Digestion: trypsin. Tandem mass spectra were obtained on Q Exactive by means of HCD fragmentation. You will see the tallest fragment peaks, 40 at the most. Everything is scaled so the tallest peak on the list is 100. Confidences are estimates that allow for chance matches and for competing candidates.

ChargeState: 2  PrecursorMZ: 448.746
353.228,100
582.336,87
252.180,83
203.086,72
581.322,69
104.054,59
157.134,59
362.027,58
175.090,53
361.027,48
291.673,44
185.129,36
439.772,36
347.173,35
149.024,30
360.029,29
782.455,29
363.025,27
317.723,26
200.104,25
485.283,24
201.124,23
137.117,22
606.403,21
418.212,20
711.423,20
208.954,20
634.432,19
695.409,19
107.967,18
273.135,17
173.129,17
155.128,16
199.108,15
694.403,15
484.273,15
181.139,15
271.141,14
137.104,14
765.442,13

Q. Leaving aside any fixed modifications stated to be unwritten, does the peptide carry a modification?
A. Yes. To report: a heavy SILAC label on K8.

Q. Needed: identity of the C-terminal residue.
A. That is lysine (K).

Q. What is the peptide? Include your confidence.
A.
1. MALPMPTK(+8.01), 0.99

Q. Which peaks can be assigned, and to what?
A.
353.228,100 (y3)
582.336,87 (?)
252.180,83 (?)
203.086,72 (b2)
581.322,69 (y5)
104.054,59 (immonium M)
157.134,59 (?)
362.027,58 (?)
175.090,53 (a2)
361.027,48 (?)
291.673,44 (?)
185.129,36 (?)
439.772,36 (?)
347.173,35 (?)
149.024,30 (?)
360.029,29 (?)
782.455,29 (?)
363.025,27 (?)
317.723,26 (?)
200.104,25 (?)
485.283,24 (?)
201.124,23 (?)
137.117,22 (y1-H2O)
606.403,21 (?)
418.212,20 (?)
711.423,20 (?)
208.954,20 (?)
634.432,19 (?)
695.409,19 (?)
107.967,18 (?)
273.135,17 (?)
173.129,17 (?)
155.128,16 (y1)
199.108,15 (?)
694.403,15 (y6)
484.273,15 (y4)
181.139,15 (?)
271.141,14 (?)
137.104,14 (?)
765.442,13 (y7)